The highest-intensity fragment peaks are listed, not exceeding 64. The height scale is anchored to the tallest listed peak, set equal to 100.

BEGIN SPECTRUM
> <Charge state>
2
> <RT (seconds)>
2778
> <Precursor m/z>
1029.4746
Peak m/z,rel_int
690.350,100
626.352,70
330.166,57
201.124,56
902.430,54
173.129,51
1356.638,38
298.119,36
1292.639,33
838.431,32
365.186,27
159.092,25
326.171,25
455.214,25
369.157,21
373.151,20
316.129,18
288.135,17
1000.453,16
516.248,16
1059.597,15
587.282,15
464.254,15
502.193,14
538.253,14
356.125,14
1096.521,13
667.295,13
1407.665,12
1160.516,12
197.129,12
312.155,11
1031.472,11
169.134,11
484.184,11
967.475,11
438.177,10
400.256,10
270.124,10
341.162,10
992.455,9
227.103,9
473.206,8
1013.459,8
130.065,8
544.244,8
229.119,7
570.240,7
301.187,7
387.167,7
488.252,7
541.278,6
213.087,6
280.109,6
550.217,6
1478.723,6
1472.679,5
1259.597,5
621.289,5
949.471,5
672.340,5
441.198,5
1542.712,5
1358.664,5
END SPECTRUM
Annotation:
365.186	y3 +M[+15.9949]AK
464.254	y4 +V
690.350	y6 +PE
902.430	y8 +PD
1031.472	y9 +E
1160.516	y10 +E
1356.638	y12 +PV
1542.712	y14 +AD
201.124	b2 +TV
330.166	b3 +E
516.248	b4 +W
587.282	b5 +A
301.187	y3-CH4SO
400.256	y4-CH4SO
626.352	y6-CH4SO
672.340	y6-H2O
838.431	y8-CH4SO
967.475	y9-CH4SO
1013.459	y9-H2O
1096.521	y10-CH4SO
621.289	y11-H2O²⁺
1292.639	y12-CH4SO
1407.665	y13-CH4SO
312.155	b3-H2O
173.129	a2
488.252	a4
169.134	internal-PV-CO
197.129	internal-PV
213.087	internal-DP
227.103	internal-EP
229.119	internal-VE
288.135	internal-EW-CO
298.119	internal-EW-H2O
316.129	internal-EW
326.171	internal-PVE
369.157	internal-EWA-H2O
373.151	internal-WAD
387.167	internal-EWA
441.198	internal-DPVE
455.214	internal-PVEE
473.206	internal-PEVM[+15.9949]
502.193	internal-EWAD
538.253	internal-PDPEV
544.244	internal-PEVM[+15.9949]A
667.295	internal-PVEEPD
159.092	Imm-W
Likeliest peptide: TVEWADPVEEPDPEVM[+15.9949]AK
Match confidence: very high
Close rivals: none
Modified residues: oxidation on M16 | Chemical formula: C90H136N20O33S | Theoretical neutral mass: 2056.9299 Da | Explained intensity: 87% | Bond coverage: 11 of 17 | Organism: Homo sapiens | Measured neutral mass: 2056.935 Da | Order not shown by the fragments: T1-V2, P7-V8, P11-D12, P13-E14, M16-K18

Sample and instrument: Sample species: Homo sapiens. Conditions of this sample: clinical group: histologically normal; time: adult; material: monocytes; extract: basic reversed-phase peptide fractionation; method: basic reversed-phase fractionation, LTQ Orbitrap Elite; fraction: 27. Which fragmentation method? HCD.